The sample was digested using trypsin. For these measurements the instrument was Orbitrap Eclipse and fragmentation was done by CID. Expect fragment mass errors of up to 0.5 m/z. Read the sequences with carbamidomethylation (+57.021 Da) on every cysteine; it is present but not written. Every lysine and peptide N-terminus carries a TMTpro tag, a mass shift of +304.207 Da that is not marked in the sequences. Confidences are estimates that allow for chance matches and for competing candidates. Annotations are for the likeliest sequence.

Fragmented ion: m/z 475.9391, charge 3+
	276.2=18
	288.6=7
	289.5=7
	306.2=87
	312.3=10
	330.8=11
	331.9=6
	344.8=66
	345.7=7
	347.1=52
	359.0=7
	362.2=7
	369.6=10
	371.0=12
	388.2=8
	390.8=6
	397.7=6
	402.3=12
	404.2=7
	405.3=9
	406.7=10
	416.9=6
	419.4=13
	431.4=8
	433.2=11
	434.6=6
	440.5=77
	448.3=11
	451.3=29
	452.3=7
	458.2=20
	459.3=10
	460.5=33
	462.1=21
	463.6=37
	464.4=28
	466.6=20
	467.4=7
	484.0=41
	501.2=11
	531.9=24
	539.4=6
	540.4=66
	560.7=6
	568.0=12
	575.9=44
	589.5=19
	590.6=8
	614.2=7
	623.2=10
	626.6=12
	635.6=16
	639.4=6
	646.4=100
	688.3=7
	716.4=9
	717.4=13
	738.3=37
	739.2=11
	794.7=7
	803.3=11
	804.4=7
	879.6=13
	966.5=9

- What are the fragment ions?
  276.2 is y2+; 312.3 is y5++; 347.1 is y3+; 369.6 is y6++; 402.3 is b5++; 404.2 is b1+; 419.4 is y7++; 460.5 is y4+; 484.0 is b6++; 540.4 is b7++; 575.9 is b8++; 589.5 is b3+; 590.6 is b3+ isotope; 623.2 is y5+; 626.6 is b9++; 688.3 is b4+; 738.3 is y6+; 739.2 is y6+ isotope; 803.3 is b5+; 804.4 is b5+ isotope; 966.5 is b6+

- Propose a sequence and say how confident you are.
  VQGVDYLATR
Match probability: 99%

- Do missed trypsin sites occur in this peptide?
  It has none.

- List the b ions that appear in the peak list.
  b1, b3, b4, b5, b6, b7, b8 and b9.